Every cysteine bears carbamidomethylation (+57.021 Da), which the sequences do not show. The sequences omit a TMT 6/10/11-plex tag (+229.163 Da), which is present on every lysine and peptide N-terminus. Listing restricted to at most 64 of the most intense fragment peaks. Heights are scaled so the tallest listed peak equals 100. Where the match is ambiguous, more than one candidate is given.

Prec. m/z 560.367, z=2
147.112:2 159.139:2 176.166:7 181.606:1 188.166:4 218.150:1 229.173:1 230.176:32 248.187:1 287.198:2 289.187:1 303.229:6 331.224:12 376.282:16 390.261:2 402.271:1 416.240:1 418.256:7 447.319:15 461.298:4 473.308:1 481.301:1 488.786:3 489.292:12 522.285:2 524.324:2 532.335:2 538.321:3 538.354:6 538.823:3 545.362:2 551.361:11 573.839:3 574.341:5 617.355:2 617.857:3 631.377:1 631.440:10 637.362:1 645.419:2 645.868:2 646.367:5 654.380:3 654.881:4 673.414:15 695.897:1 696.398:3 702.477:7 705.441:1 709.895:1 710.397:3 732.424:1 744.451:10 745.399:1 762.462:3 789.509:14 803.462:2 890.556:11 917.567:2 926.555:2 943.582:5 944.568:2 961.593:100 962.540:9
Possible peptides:
- TSAALAK [fairly high]
Mods: only the fixed ones; Formula: C44[13C]8H92N10[15N]2O14
Peak identities: y1 = 376.28; y2 = 447.32; y4 = 631.44; y5 = 702.48; y6 = 789.51; b1 = 331.22; b2 = 418.26; b3 = 489.29; b5 = 673.41; b6 = 744.45; a1 = 303.23; a2 = 390.26; a3 = 461.30; a5 = 645.42; precursor-H2O(2+) = 551.36

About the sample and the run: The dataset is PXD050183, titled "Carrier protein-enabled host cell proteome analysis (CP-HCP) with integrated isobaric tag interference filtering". The sample was taken from Escherichia coli. Conditions of this sample: strain: DH5-alpha; material: cell lysate digest; medium: LB broth. Proteins were cut into peptides with trypsin. Spectra were acquired by HCD fragmentation; the instrument was Orbitrap Fusion.